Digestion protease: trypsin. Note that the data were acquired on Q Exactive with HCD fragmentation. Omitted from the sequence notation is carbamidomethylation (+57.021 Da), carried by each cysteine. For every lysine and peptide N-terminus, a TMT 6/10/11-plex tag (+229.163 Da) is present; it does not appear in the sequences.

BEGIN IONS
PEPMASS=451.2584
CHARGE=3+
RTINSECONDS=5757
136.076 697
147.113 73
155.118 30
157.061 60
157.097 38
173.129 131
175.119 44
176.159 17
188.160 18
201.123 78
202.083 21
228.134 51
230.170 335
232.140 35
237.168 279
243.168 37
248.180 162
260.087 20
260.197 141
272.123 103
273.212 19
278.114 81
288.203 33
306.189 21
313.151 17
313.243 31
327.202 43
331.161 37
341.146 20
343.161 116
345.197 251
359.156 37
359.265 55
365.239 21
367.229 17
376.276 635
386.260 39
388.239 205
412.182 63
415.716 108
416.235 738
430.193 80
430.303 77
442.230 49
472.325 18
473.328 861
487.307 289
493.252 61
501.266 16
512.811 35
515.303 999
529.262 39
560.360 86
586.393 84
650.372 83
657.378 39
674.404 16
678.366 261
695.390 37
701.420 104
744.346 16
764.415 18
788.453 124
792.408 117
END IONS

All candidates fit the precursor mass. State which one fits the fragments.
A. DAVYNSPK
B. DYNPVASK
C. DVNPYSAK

Best fit: A
b and y ions matched: 10 for A, 2 for B and 2 for C.

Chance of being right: 99%
Peaks accounted for: b3 at 515.303, y2 at 473.328, b2 at 416.235, Y immonium at 136.076, y1 at 376.276, intact tag at 230.170, a3 at 487.307, y2++ at 237.168, b4 at 678.366, b1 at 345.197, a2 at 388.239, b5 at 792.408, y3 at 560.360, a4 at 650.372, YN internal at 278.114, y4-NH3 at 657.378, NS internal at 202.083, a5 at 764.415, y4 at 674.404